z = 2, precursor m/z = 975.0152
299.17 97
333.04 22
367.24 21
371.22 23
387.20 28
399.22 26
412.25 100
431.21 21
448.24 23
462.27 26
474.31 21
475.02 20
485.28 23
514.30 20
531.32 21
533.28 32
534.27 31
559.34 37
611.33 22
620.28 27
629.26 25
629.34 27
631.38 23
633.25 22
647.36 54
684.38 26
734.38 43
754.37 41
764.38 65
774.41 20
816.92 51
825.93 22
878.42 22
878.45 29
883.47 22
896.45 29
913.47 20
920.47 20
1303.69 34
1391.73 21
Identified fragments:
| m/z | ion |
|---|---|
| 299.17 | b3 |
| 399.22 | internal SPTL |
| 412.25 | b4 |
| 485.28 | y4-18 |
| 629.34 | b6-17 |
| 764.38 | y6 |
| 816.92 | y14-18^2 |
| 825.93 | y14^2 |
| 1303.69 | y11 |
Assignment: GQILFSPTLDLTC(cam)SLQR
Reliability: 0.90
Also possible: none found
Calculated monoisotopic mass: 1948.0088 Da | Precursor error: +3.6 ppm | Share of listed intensity explained: 35% | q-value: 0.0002 | From protein: Uncharacterized protein C3C7.01c (SPAC3C7.01c, O14127) | Protein positions: 123-139 | Organism: Schizosaccharomyces pombe

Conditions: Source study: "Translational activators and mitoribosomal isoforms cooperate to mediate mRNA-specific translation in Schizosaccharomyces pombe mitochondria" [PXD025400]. Sampled organism(s): Schizosaccharomyces pombe 927. For digestion, trypsin was used. Run on timsTOF Pro.